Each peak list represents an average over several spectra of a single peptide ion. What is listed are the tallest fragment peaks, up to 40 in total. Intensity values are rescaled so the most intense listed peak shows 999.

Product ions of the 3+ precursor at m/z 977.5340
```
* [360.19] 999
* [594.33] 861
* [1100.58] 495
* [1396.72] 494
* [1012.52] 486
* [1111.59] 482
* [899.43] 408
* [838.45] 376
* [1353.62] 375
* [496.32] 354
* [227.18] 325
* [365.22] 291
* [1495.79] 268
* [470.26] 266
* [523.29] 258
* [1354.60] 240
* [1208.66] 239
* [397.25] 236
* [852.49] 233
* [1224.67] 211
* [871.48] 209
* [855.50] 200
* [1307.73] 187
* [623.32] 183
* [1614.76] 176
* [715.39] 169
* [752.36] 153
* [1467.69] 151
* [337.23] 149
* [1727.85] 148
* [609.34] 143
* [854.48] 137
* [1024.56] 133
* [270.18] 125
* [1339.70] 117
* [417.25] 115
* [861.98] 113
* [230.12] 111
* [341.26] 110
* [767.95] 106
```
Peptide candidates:
1) ILENGEVKPLDVKVGDIVIFNDGYGVK (99%)
Formula: C134H216N32O41 | Theoretical neutral mass: 2929.5801 Da | Cleavages seen: 14 of 26
Fragment ions: 1396.72 y13; 1012.52 y9; 1111.59 y10; 899.43 y8; 227.18 b2; 1495.79 y14; 470.26 b4; 523.29 y5; 1208.66 b11; 1224.67 y11; 1307.73 b12; 752.36 y7; 1024.56 y19^2; 1339.70 y12; 861.98 y16^2; 767.95 b14^2

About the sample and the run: Sample origin: Escherichia coli. The technique used to fragment the peptides was HCD.